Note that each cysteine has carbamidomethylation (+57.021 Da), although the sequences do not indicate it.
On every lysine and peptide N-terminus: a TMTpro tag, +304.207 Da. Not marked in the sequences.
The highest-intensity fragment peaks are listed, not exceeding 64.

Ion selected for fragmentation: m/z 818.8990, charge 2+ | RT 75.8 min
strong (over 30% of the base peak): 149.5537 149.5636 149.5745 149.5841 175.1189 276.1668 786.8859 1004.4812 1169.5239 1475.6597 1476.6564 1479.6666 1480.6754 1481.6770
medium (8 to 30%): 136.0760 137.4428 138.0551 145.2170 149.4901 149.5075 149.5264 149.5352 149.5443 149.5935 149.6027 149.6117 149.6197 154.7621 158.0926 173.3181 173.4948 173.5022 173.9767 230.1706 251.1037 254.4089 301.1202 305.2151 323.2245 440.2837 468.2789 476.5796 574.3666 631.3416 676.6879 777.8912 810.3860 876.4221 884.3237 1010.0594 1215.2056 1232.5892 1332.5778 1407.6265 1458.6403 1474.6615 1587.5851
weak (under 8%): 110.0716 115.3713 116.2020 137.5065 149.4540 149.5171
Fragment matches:
136.0760	imm(Y)
158.0926	y1-17
175.1189	y1
276.1668	y2
305.2151	cleaved tag
440.2837	a1
468.2789	b1
631.3416	b2
810.3860	prec-17^2
876.4221	b4
1004.4812	b5
1169.5239	y9
1232.5892	b7
Possible peptides:
1. YYMNQVEETR | confident
Chemical formula: C65[13C]7H110N16[15N]2O23S; Theoretical neutral mass: 1635.7887 Da; Mass error: -3.2 ppm; Matched intensity: 22%; Cleavages seen: 7 of 9; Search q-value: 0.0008; Stretches of unproven order: M3-N4, V6-E7

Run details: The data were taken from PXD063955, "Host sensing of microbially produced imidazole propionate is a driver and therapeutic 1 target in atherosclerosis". Source organism: Mus musculus. enzyme=trypsin. Note that the data were acquired on Orbitrap Fusion with HCD fragmentation.